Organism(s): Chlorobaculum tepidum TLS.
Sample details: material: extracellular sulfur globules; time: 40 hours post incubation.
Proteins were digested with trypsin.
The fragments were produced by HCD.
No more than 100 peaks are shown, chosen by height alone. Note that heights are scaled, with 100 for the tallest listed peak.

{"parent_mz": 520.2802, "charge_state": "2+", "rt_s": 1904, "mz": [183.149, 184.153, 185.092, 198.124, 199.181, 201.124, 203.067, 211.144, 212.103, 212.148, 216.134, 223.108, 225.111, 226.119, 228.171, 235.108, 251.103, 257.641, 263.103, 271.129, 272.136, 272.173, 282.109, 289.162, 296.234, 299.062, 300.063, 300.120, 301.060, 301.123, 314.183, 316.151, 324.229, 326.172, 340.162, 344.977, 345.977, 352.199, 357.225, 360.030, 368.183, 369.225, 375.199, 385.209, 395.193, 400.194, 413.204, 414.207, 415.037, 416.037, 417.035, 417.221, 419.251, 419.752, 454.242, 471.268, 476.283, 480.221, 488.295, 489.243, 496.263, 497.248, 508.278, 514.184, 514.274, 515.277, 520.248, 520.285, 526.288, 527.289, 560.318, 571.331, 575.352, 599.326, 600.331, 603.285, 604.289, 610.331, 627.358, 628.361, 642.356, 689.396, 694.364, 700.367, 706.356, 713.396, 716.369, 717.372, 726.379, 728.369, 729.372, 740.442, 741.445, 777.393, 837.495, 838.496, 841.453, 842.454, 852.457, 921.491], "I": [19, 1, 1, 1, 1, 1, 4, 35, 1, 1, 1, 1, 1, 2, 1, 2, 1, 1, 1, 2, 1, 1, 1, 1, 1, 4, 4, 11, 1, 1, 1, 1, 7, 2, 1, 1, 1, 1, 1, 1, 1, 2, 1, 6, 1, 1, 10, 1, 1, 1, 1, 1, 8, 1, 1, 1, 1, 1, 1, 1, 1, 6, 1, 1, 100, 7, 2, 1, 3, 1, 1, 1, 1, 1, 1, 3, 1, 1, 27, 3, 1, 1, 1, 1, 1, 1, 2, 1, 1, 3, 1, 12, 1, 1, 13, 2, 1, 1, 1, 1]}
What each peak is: 514.27 [y4], 211.14 [PL internal], 627.36 [y5], 183.15 [PL-CO internal], 837.50 [y7], 740.44 [y6], 300.12 [b3], 413.20 [b4], 419.25 [y7 2+], 515.28 [y4 13C], 324.23 [PLI internal], 385.21 [a4], 497.25 [y4-NH3], 203.07 [b2], 526.29 [b5], 628.36 [y5 13C], 226.12 [PQ internal], 326.17 [DPL internal], 838.50 [y7 13C], 289.16 [y2], 340.16 [PQN internal], 395.19 [b4-H2O], 257.64 [y4 2+], 741.45 [y6 13C], 417.22 [y3], 212.15 [PL internal 13C], 496.26 [y4-H2O], 508.28 [b5-H2O], 610.33 [y5-NH3], 282.11 [b3-H2O], 419.75 [y7 2+ 13C], 314.18 [y5 2+], 414.21 [b4 13C], 301.12 [b3 13C], 184.15 [PL-CO internal 13C], 400.19 [y3-NH3], 198.12 [PQ-CO internal], 527.29 [b5 13C]
Putative peptide: SDPLIPQNR, almost certain, 99%
PTMs: none | Elemental formula: C44H74N14O15 | Calculated monoisotopic mass: 1038.5458 Da | Intensity explained: 83% | Bonds covered: 6 of 8 | Protein: DNA topoisomerase 1 (topA, Q8KGB3) | Precursor neutral mass: 1038.546 Da | Order taken from the database: S1-D2, N8-R9
Another precursor seems to contribute: TSYNVTSLR (2+, m/z 520.77): 476.28 [y4], 575.35 [y5], 689.40 [y6], 852.46 [y7]